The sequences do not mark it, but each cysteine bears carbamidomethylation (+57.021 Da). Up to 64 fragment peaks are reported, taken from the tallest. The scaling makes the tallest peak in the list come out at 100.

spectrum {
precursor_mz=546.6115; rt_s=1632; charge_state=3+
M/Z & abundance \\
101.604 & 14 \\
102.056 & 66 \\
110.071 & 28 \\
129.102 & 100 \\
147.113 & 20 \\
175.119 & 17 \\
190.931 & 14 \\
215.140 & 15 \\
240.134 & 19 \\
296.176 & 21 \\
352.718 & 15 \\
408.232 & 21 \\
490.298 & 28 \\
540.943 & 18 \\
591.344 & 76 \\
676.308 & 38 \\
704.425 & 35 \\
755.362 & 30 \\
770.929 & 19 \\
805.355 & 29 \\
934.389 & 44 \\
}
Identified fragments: 102.056 (imm. E), 129.102 (y1-H2O), 147.113 (y1), 215.140 (internal LT), 296.176 (y5++), 352.718 (y6++), 408.232 (y7-H2O++), 490.298 (y4), 540.943 (precursor-NH3+++), 591.344 (y5), 676.308 (b6), 704.425 (y6), 755.362 (y13++), 805.355 (b7), 934.389 (b8)
Ranked matches:
  KSETTEEELTSQKK - 0.99
PTMs: none | Formula: C67H116N18O29 | Precursor error: -1.8 ppm | Share of listed intensity explained: 83% | Bond coverage: 7 of 13 | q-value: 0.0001 | Protein: ATPase family AAA domain-containing protein 5 (Atad5, Q4QY64) | Protein positions: 663-676 | Precursor neutral mass: 1636.813 Da | Order taken from the database: S2-E6, S11-K13

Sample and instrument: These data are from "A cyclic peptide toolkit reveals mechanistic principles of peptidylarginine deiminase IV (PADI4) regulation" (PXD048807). The biological source of the sample is Mus musculus. enzyme=trypsin. Instrument = Q Exactive; fragmentation = HCD.